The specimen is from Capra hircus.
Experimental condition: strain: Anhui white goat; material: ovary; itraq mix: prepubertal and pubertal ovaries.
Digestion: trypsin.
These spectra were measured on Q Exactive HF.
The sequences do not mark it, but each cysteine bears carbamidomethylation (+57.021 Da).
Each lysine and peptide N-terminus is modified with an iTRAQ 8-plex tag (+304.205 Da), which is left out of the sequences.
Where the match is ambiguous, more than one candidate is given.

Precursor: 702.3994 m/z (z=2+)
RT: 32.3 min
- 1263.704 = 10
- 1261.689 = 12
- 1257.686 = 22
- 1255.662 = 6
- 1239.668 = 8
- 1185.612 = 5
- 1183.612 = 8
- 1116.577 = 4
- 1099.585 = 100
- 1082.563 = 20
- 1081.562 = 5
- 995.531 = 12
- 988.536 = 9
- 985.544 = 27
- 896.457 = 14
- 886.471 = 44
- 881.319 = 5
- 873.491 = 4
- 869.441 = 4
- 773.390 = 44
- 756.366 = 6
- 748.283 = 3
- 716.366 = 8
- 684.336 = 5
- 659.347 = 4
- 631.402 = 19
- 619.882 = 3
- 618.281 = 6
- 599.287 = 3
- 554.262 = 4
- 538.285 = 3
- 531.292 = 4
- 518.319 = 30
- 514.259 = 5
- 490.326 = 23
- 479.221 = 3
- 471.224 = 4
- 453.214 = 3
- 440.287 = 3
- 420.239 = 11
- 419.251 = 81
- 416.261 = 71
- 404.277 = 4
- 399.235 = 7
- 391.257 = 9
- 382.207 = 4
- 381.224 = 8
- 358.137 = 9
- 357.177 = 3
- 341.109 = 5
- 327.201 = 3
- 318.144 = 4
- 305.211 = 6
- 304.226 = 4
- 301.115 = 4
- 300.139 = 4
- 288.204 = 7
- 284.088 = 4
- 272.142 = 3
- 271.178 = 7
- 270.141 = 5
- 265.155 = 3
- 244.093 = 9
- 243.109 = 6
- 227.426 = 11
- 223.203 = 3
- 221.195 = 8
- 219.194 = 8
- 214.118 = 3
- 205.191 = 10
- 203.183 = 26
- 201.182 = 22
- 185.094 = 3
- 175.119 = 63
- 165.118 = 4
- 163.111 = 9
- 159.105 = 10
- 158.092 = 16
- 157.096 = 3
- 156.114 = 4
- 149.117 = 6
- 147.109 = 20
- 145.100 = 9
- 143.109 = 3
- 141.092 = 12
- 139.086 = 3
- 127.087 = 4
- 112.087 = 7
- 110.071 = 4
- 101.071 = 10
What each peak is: 175.119 y1+ +R; 288.204 y2+ +L; 416.261 y3+ +Q; 531.292 y4+ +D; 659.347 y5+ +Q; 716.366 y6+ +G; 773.390 y7+ +G; 886.471 y8+ +L; 985.544 y9+ +V; 419.251 b1+ +N; 518.319 b2+ +V; 631.402 b3+ +L; 988.536 b7+; 1116.577 b8+ +Q; 158.092 y1-NH3+; 271.178 y2-NH3+; 399.235 y3-NH3+; 514.259 y4-NH3+; 756.366 y7-NH3+; 869.441 y8-NH3+; 391.257 a1+; 490.326 a2+; 243.109 int. GGQ; 244.093 int. QD; 301.115 int. GQD; 327.201 int. VLGG; 357.177 int. DQL; 358.137 int. GGQD; 101.071 imm. Q; 112.087 imm. R-NH3; 305.211 whole tag
Candidate sequences:
  NVLGGQDQLR (confidence 99%)
Modified residues: only the fixed ones
Theoretical neutral mass: 1402.7835 Da
Bond coverage: 9 of 9
Residues the ladder does not order: none